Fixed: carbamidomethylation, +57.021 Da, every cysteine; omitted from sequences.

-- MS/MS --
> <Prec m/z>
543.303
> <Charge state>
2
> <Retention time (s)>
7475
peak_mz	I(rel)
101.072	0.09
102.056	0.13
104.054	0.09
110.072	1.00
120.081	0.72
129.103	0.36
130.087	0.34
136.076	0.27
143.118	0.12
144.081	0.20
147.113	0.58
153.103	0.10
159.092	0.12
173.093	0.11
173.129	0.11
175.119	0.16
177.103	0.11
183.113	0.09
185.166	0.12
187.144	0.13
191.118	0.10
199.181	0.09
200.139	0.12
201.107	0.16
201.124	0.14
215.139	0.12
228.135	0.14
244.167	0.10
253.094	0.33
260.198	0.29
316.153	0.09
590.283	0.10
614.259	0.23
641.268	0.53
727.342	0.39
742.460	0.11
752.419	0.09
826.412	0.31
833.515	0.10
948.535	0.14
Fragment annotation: y1 = 147.11, y2 = 260.20, y7 = 833.52, y8 = 948.54, b2 = 253.09, b5 = 614.26, b6 = 727.34, b7 = 826.41, y1-18 = 129.10, y1-17 = 130.09, imm(H) = 110.07, imm(F) = 120.08
Likeliest peptide: HDFVDLVIK
Probability: 99%
Also possible: none
PTMs: none
Monoisotopic mass: 1084.5917 Da
Matched intensity: 55%
Bond coverage: 6 of 8
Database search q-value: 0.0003
From protein: Serine/threonine-protein phosphatase 6 regulatory subunit 3 (PPP6R3, Q5F471)
Protein positions: 147-155
Organism: Gallus gallus

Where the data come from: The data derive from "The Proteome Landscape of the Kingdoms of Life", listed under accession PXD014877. Recorded for this sample: organism: Gallus gallus; fraction: high-pH fraction 7. Proteolysis: trypsin. These are HCD spectra acquired on Q Exactive.